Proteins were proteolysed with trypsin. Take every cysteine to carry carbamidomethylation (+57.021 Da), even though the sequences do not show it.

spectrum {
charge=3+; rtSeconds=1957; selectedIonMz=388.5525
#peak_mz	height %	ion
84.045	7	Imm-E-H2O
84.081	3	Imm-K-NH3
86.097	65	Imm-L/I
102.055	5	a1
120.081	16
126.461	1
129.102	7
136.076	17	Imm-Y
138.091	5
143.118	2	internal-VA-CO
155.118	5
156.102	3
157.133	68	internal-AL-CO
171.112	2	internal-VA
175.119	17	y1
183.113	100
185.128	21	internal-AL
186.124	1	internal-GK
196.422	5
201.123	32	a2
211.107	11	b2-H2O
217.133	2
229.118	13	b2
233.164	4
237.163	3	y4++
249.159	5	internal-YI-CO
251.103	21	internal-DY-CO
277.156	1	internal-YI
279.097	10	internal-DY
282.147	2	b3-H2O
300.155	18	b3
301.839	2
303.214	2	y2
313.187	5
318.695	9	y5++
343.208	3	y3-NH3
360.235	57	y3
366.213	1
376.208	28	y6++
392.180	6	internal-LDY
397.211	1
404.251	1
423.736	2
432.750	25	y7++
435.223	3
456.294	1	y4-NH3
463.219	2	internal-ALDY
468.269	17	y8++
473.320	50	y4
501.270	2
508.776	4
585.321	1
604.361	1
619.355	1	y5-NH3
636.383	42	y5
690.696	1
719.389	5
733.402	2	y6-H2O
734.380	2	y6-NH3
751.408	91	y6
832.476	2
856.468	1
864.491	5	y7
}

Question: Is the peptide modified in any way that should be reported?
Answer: None.

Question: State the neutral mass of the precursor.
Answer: With 1.00728 as the proton mass, (m/z − 1.00728) × 3 = 1162.636 Da.

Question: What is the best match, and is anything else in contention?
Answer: EVALDYIGKR
Est. probability: 99%